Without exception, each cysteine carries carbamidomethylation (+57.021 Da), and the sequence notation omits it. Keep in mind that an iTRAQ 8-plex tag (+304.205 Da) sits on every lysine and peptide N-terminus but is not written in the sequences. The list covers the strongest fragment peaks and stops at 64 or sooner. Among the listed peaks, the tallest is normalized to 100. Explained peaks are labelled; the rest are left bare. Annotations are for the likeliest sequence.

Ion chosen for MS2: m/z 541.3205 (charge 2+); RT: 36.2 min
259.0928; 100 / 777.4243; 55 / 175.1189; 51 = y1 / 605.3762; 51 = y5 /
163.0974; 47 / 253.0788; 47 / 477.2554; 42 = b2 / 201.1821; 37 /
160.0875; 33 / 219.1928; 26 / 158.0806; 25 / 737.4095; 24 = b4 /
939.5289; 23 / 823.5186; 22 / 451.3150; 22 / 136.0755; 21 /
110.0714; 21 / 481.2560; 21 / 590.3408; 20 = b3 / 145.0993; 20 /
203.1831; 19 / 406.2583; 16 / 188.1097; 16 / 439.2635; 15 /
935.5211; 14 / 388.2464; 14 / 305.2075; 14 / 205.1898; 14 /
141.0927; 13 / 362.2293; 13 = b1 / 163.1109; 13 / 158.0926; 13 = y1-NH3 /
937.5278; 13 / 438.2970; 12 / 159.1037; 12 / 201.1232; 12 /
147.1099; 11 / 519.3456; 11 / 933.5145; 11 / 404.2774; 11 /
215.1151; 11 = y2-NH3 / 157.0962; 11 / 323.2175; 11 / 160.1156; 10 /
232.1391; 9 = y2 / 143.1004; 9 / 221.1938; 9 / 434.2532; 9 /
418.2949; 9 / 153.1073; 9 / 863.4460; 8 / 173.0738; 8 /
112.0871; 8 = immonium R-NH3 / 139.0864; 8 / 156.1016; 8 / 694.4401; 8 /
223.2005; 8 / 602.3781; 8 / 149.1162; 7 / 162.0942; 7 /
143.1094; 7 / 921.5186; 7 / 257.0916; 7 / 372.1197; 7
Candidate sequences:
1) GDIFIGR, 99%
Calculated monoisotopic mass: 1080.6234 Da
Error: +2.8 ppm
Bond coverage: 6 of 6
Measured neutral mass: 1080.626 Da
Peptide ends: one end was not made by the enzyme
Order not fixed by the main ion series: none

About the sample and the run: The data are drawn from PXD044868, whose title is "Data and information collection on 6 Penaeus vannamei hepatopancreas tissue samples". Material from Penaeus vannamei was analysed. Hepatopancreas protein extraction, iTRAQ labelling of pooled subgroups (3 per group), LC-MS/MS on a Q Exactive HF. Experimental condition: material: hepatopancreas; treatment: white spot syndrome virus infection; time: 12 h post infection. enzyme=trypsin. MS/MS acquired on Q Exactive HF.